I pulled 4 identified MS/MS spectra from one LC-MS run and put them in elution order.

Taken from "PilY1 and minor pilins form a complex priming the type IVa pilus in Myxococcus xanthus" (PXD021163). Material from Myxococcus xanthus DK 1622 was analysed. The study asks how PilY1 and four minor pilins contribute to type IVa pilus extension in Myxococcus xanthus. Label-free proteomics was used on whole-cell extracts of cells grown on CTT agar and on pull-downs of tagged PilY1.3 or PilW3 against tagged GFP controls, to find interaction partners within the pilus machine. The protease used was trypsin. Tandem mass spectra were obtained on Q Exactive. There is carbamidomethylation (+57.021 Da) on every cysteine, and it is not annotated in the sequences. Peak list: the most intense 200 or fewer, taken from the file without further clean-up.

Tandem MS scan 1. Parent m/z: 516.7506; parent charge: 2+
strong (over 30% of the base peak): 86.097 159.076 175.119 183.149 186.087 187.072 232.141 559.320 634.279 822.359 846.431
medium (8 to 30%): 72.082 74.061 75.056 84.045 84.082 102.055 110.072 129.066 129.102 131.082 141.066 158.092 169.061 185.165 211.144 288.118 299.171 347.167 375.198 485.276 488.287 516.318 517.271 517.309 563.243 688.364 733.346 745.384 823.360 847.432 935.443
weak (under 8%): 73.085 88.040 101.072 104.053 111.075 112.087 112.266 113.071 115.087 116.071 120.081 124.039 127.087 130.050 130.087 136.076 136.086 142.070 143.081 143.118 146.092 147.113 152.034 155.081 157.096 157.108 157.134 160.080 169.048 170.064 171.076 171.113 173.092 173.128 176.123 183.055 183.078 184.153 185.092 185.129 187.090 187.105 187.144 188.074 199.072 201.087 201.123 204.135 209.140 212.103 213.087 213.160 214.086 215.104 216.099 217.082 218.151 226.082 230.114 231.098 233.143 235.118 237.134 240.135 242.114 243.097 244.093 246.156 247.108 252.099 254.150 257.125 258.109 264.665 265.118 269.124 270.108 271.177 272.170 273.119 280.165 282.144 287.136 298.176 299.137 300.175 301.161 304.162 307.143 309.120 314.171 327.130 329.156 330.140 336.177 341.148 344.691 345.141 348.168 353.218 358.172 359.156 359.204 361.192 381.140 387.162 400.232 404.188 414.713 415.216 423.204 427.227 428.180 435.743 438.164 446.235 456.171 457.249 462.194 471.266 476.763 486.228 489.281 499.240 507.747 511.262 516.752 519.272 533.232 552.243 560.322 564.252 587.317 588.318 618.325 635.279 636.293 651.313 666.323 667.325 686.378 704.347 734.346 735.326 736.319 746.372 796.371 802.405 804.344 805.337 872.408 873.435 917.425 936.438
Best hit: GETGEALAER
Posterior probability: 0.99
Calculated mass: 1031.4884 Da
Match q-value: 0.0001
Ions assigned:
175.119,y1
304.162,y2
375.198,y3
488.287,y4
559.320,y5
280.165,y5 2+
688.364,y6
745.384,y7
846.431,y8
187.072,b2
288.118,b3
345.141,b4
157.108,y1-H2O
158.092,y1-NH3
287.136,y2-NH3
358.172,y3-NH3
414.713,y8-H2O 2+
169.061,b2-H2O
270.108,b3-H2O
327.130,b4-H2O
456.171,b5-H2O
159.076,a2
507.747,p-H2O 2+
516.752,p 2+
258.109,internal GEA
314.171,internal EAL
359.156,internal TGEA
74.061,immonium T
84.045,immonium E-H2O
86.097,immonium L/I
102.055,immonium E
112.087,immonium R-NH3
160.080,a2 iso1
170.064,b2-H2O iso1
176.123,y1 iso1
415.216,y8-H2O 2+ iso1
560.322,y5 iso1
847.432,y8 iso1
Probably mixed in: RGDKVDQVVETM[Oxidation]R, 3+, precursor 516.93. Ions: b3 329.156, y3 423.204, b4 457.249, y4 552.243, y5 651.313

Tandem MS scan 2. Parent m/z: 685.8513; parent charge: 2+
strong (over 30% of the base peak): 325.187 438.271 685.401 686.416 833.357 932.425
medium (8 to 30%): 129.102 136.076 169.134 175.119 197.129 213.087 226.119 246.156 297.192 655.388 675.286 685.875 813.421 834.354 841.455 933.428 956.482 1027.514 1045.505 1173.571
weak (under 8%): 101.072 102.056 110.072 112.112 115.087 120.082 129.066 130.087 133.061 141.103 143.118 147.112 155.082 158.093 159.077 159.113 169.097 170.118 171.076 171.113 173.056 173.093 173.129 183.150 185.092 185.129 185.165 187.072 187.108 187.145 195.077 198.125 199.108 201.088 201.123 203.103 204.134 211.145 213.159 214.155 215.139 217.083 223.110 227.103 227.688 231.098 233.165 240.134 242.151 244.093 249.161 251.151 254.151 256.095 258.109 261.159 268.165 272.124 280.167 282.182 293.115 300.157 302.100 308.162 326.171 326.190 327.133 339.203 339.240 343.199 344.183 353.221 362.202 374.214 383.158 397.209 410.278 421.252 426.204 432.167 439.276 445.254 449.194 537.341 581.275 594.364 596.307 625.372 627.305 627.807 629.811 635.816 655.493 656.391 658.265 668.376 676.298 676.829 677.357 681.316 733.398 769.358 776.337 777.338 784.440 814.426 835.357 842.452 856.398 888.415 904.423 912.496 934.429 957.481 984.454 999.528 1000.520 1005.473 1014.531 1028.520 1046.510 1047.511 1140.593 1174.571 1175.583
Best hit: ETLADGEPLAQAR
Posterior probability: 0.99
Calculated mass: 1369.6838 Da
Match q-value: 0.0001
Ions assigned:
175.119,y1
246.156,y2
374.214,y3
445.254,y4
655.388,y6
784.440,y7
841.455,y8
956.482,y9
1027.514,y10
1140.593,y11
231.098,b2
344.183,b3
158.093,y1-NH3
213.087,b2-H2O
326.171,b3-H2O
397.209,b4-H2O
102.056,a1
203.103,a2
244.093,internal ADG
282.182,internal PLA
300.157,internal LAD
302.100,internal DGE
101.072,immonium Q
656.391,y6 iso1
842.452,y8 iso1
957.481,y9 iso1
1028.520,y10 iso1

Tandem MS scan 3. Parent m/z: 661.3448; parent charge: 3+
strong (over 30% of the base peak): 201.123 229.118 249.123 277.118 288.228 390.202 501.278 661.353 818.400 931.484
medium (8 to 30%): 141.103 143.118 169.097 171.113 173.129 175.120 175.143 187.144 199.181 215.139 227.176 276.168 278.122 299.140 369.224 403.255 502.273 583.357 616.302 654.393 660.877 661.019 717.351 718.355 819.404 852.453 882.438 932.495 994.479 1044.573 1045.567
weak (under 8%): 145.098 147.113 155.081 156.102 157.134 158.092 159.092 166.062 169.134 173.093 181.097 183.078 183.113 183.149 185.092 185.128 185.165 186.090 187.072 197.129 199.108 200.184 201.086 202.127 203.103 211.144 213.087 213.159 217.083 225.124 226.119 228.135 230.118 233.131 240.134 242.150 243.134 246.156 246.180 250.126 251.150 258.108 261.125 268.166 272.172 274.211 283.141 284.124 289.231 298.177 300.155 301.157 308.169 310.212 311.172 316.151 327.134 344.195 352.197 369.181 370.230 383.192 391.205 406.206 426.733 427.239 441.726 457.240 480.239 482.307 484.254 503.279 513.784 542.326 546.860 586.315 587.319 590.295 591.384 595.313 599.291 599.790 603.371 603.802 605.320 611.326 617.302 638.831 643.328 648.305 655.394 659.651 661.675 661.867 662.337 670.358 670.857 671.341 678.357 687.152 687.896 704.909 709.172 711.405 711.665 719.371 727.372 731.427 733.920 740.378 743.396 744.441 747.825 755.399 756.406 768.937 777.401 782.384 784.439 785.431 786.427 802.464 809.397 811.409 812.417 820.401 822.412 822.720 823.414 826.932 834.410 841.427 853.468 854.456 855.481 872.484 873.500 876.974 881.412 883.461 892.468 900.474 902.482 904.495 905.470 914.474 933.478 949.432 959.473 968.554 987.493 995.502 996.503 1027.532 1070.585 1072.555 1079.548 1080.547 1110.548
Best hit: SRPAQAEAALDSMATLPPR
Posterior probability: 0.90
Calculated mass: 1981.0051 Da
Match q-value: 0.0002
Ions assigned:
175.120,y1
272.172,y2
369.224,y3
482.307,y4
583.357,y5
654.393,y6
785.431,y7
987.493,y9
586.315,y11 2+
611.326,b6
740.378,b7
811.409,b8
406.206,b8 2+
882.438,b9
441.726,b9 2+
1110.548,b11
599.291,b12 2+
158.092,y1-NH3
352.197,y3-NH3
854.456,y8-H2O
812.417,y16-H2O 2+
590.295,b12-H2O 2+
370.230,y3 iso1
599.790,b12 2+ iso1
655.394,y6 iso1
786.427,y7 iso1

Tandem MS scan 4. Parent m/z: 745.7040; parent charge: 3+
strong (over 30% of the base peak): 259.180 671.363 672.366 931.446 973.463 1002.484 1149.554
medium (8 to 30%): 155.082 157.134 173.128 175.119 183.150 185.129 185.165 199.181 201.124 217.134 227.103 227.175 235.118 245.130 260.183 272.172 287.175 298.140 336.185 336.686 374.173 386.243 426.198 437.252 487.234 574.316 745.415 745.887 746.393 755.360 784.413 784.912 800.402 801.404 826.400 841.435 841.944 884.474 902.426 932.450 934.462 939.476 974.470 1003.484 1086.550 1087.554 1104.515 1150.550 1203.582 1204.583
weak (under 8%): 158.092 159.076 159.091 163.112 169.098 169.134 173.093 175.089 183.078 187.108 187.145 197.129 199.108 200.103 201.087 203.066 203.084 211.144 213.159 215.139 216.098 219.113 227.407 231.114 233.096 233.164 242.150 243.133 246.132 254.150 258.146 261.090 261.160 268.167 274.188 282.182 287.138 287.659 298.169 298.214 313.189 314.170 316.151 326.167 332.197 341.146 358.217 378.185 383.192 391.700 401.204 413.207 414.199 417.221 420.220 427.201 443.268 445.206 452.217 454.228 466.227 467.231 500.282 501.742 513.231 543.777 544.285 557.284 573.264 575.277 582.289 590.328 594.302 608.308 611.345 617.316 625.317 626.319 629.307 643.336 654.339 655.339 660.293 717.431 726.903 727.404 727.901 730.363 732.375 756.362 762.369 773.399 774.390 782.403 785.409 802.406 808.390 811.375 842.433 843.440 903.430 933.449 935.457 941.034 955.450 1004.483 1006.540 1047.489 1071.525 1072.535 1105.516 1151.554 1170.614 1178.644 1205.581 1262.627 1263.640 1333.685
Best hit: FPEAQSLEALFAMEPHYVR
Posterior probability: 0.98
Calculated mass: 2234.0830 Da
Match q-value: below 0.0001
Ions assigned:
175.119,y1
274.188,y2
437.252,y3
574.316,y4
287.659,y4 2+
671.363,y5
336.185,y5 2+
800.402,y6
931.446,y7
466.227,y7 2+
1002.484,y8
501.742,y8 2+
1149.554,y9
575.277,y9 2+
1262.627,y10
1333.685,y11
245.130,b2
374.173,b3
445.206,b4
573.264,b5
660.293,b6
902.426,b8
973.463,b9
1086.550,b10
158.092,y1-NH3
420.220,y3-NH3
557.284,y4-NH3
654.339,y5-NH3
782.403,y6-H2O
391.700,y6-H2O 2+
955.450,b9-H2O
217.134,a2
157.134,internal AL-CO
173.093,internal EA-CO
173.128,internal SL-CO
175.089,internal AM-CO
183.078,internal EA-H2O
185.129,internal AL
199.108,internal PE-CO
200.103,internal AQ
201.087,internal EA
201.124,internal SL
203.084,internal AM
215.139,internal LE-CO
216.098,internal QS
219.113,internal FA
227.103,internal PE
233.096,internal ME-CO
233.164,internal LF-CO
235.118,internal PH
243.133,internal LE
261.090,internal ME
261.160,internal LF
298.140,internal PEA
314.170,internal LEA
332.197,internal ALF
401.204,internal SLEA
426.198,internal PEAQ
513.231,internal PEAQS
626.319,internal PEAQSL
246.132,b2 iso1
336.686,y5 2+ iso1
427.201,internal PEAQ iso1
655.339,y5-NH3 iso1
672.366,y5 iso1
801.404,y6 iso1
802.406,y6 iso2
903.430,b8 iso1
932.450,y7 iso1
933.449,y7 iso2
974.470,b9 iso1
1003.484,y8 iso1
1004.483,y8 iso2
1087.554,b10 iso1
1150.550,y9 iso1
1151.554,y9 iso2
1263.640,y10 iso1